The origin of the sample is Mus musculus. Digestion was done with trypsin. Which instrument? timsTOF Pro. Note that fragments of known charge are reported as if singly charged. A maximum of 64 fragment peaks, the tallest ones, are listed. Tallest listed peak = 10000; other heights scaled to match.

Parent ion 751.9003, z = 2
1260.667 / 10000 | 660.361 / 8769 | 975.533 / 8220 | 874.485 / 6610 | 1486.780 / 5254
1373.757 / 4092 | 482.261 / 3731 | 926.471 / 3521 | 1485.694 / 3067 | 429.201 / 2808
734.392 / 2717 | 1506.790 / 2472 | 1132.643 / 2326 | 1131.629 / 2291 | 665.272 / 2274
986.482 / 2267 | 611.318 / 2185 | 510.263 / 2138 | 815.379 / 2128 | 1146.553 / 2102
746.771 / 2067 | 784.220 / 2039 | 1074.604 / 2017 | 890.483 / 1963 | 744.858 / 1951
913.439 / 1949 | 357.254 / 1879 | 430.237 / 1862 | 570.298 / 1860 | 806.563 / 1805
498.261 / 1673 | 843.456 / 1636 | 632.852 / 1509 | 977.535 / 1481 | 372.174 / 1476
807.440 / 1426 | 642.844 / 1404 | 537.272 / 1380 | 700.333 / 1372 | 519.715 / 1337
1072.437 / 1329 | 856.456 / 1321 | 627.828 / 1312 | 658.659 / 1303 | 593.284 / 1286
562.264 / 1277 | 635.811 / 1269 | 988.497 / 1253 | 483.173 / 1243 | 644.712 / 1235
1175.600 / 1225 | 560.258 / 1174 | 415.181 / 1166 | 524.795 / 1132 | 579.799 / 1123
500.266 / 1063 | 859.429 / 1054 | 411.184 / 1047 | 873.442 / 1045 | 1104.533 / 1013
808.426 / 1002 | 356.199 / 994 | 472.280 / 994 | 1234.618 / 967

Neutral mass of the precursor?
It is 1501.786 Da, since (m/z − 1.00728) × 2 gives that value.

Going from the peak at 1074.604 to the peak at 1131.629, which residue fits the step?
That is a gap of 57.025, so it matches glycine (G) (residue mass 57.021).

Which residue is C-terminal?
K, lysine.

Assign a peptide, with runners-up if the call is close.
EIEGVTK(hib)TSDPLK
Confidence: highly likely, 90%
Other candidates: none in contention

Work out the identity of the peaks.
y3 at 357.254, b3 at 372.174, b4-H2O at 411.184, b4 at 429.201, y4 at 472.280, b5-H2O at 510.263, y6 at 660.361, b7 at 843.456, y7 at 874.485, b8-H2O at 926.471, y8 at 975.533, y9 at 1074.604, y10 at 1131.629, b10 at 1146.553, y11 at 1260.667, y12 at 1373.757

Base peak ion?
At m/z 1260.667 the ion is y11, which denotes the last 11 residues (EGVTKTSDPLK), charge 1+.

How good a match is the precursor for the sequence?
Computed m/z 751.9011, giving -1.0 ppm error.

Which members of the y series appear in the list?
y3, y4, y6, y7, y8, y9, y10, y11 and y12.

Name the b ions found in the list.
b3, b4, b7 and b10.